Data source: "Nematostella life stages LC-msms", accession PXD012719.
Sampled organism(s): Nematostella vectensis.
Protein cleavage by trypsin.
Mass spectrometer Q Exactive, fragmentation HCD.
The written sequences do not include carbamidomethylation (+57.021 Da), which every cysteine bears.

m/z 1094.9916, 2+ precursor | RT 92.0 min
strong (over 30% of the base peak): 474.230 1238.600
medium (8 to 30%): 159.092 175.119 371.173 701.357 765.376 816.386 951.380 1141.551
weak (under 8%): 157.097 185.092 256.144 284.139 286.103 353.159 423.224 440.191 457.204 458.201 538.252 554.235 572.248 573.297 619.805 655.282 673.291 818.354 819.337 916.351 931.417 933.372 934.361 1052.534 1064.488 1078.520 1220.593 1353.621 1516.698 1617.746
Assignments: y12 1238.600 | y4 474.230 | y7 701.357 | imm W 159.092 | b8 951.380 | b3 371.173 | y8 816.386 | y1 175.119 | y11 1141.551 | y12(2+) 619.805 | a2 157.097 | y13 1353.621 | b4 458.201 | b8-NH3 934.361 | y12-H2O 1220.593 | y5 573.297 | y14 1516.698 | b2 185.092 | internal PW 284.139 | b6 673.291 | b8-H2O 933.372 | b6-H2O 655.282 | b3-H2O 353.159 | b7-NH3 819.337 | y15 1617.746 | internal PPLDD 538.252 | b4-H2O 440.191 | internal DPPL 423.224 | y9 931.417 | b7-H2O 818.354 | y4-NH3 457.204 | internal PW-CO 256.144 | b5-H2O 554.235 | b5 572.248
Suggested sequence: SPWSNTYDPPLDDGAVPSDR
Estimated confidence: near certain
Modified residues: none
Monoisotopic mass: 2187.9709 Da
Error: -1.0 ppm
Explained intensity: 94%
Bonds covered: 14 of 19
Observed mass: 2187.969 Da